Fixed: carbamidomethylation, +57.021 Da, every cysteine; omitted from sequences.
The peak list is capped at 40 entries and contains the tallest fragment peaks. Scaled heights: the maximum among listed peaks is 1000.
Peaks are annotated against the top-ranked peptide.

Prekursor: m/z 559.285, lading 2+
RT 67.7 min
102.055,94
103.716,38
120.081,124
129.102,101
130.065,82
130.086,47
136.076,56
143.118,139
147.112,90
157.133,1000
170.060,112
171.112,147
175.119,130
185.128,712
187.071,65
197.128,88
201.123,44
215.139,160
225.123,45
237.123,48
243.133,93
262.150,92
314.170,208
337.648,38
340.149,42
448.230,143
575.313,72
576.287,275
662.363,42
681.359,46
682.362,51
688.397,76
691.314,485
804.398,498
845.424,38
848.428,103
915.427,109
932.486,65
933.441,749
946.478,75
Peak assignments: 175.12 y1, 262.15 y2, 448.23 y3, 576.29 y4, 691.31 y5, 804.40 y6, 933.44 y7, 185.13 b2, 314.17 b3, 337.65 y5-NH3^2+, 915.43 y7-H2O, 157.13 a2, 215.14 int(LE-CO), 225.12 int(LE-H2O), 243.13 int(LE), 102.06 imm E
Hits: {"ALEIDQWSR": "99%"}
PTMs: none; Calculated mass: 1116.5564 Da; Bonds covered: 7 of 8; Precursor neutral mass: 1116.555 Da

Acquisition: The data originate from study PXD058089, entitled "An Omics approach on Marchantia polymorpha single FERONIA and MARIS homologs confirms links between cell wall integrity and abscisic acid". Organism(s): Marchantia polymorpha. Conditions of this sample: run type: fraction series; material: thallus with rhizoids; pooled conditions: Tak-1, Tak-2, Mpfer-1, Mpmri-1; extract: strong cation exchange fractionation; fraction: SCX fraction 6. Digestion enzyme: trypsin. Tandem mass spectra were obtained on Q Exactive Plus by means of HCD fragmentation.